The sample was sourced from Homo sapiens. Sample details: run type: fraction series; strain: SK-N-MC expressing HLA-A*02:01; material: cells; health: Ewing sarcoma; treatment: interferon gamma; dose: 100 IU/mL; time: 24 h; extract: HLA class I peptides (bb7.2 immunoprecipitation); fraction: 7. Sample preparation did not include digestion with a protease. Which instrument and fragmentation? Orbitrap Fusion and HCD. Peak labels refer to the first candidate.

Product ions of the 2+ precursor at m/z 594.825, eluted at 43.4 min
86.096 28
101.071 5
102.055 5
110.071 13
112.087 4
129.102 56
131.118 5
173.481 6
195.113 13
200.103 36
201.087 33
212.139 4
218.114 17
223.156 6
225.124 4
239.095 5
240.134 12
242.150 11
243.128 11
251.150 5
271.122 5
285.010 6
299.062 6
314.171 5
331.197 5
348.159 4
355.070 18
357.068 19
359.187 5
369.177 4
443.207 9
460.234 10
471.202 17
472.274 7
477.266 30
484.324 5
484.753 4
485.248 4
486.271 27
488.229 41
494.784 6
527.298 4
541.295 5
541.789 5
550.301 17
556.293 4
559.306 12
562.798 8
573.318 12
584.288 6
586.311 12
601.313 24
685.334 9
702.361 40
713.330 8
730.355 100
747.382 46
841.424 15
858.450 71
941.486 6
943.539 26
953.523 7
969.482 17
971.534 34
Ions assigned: 218.114 = y2; 331.197 = y3; 359.187 = b3; 488.229 = b4; 601.313 = b5; 730.355 = b6; 858.450 = b7; 971.534 = b8; 486.271 = b8++; 550.301 = b9++; 200.103 = y2-H2O; 201.087 = y2-NH3; 314.171 = y3-NH3; 271.122 = b2-NH3; 471.202 = b4-NH3; 584.288 = b5-NH3; 713.330 = b6-NH3; 841.424 = b7-NH3; 953.523 = b8-H2O; 477.266 = b8-H2O++; 541.295 = b9-H2O++; 541.789 = b9-NH3++; 460.234 = a4; 573.318 = a5; 702.361 = a6; 943.539 = a8; 586.311 = parent-NH3++; 242.150 = internal LQ; 86.096 = immonium L/I; 101.071 = immonium Q; 102.055 = immonium E; 112.087 = immonium R-NH3
Ranked matches:
  RMAELEKLQA - 0.99
Chemical formula: C50H89N15O16S | Matched intensity: 66% | Backbone bonds with an ion: 7 of 9 | Precursor neutral mass: 1187.635 Da | Order not fixed by the main ion series: R1-A3